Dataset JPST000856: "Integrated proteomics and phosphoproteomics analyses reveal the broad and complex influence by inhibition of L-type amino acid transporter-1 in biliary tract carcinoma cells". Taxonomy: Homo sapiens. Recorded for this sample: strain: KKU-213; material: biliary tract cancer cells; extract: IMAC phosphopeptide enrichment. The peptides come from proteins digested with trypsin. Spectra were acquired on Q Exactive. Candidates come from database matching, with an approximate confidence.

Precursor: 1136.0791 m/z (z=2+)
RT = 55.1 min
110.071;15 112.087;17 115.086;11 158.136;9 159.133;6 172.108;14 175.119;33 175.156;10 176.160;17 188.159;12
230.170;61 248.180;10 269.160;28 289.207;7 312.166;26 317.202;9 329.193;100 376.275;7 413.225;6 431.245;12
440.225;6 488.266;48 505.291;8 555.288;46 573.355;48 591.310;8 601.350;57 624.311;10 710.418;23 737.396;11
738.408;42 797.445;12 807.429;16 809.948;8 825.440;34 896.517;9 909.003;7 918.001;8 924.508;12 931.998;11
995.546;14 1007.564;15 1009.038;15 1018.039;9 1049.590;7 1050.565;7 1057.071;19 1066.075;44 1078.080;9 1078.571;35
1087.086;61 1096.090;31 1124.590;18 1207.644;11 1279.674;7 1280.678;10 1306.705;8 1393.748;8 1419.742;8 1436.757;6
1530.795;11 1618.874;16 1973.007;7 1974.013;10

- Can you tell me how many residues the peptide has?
  The peptide has 20 residues.

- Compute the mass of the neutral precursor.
  Subtract 1.00728 from the m/z and multiply the result by 2: 2270.144 Da.

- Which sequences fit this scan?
  (+229.16)-SGGGLHSVAEGVRLS(+79.97)PEPGR (high)

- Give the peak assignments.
  175.12 (y1); 329.19 (y3); 555.29 (y5); 317.20 (b1); 431.25 (b3); 488.27 (b4); 601.35 (b5); 738.41 (b6); 825.44 (b7); 924.51 (b8); 995.55 (b9); 1124.59 (b10); 591.31 (b11 2+); 1280.68 (b12); 312.17 (y3-NH3); 440.23 (y4-H2O); 624.31 (y6-H3PO4); 737.40 (y7-H3PO4); 1049.59 (y10-H3PO4); 807.43 (b7-H2O); 1419.74 (b13-NH3); 1618.87 (b15-H3PO4); 809.95 (b15-H3PO4 2+); 289.21 (a1); 573.36 (a5); 710.42 (a6); 797.45 (a7); 896.52 (a8); 1087.09 (precursor-H3PO4 2+); 110.07 (imm(H)); 112.09 (imm(R-NH3)); 230.17 (tag ion)

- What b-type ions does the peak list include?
  b1, b3, b4, b5, b6, b7, b8, b9, b10, b11 and b12.